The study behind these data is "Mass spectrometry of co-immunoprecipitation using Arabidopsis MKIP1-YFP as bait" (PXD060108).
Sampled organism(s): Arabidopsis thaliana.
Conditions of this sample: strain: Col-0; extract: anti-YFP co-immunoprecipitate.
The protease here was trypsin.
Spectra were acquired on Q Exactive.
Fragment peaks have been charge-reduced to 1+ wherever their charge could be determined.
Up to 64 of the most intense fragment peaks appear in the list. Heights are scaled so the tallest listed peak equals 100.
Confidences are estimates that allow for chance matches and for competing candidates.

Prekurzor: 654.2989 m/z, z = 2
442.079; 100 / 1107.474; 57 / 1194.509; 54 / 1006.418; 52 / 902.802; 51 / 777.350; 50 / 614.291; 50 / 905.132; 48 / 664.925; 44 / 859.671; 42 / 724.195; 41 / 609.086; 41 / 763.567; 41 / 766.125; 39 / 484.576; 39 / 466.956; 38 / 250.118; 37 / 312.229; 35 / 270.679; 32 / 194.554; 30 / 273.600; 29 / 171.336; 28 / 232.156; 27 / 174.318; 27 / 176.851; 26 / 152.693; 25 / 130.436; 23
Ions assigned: 614.291 -> y4; 777.350 -> y5 +Y; 1006.418 -> y7 +ND; 1107.474 -> y8 +T; 1194.509 -> y9 +S
ID: ISTNDYYFER (prob. 0.99)
Monoisotopic mass: 1306.5830 Da; Matched intensity: 24%; Bond coverage: 5 of 9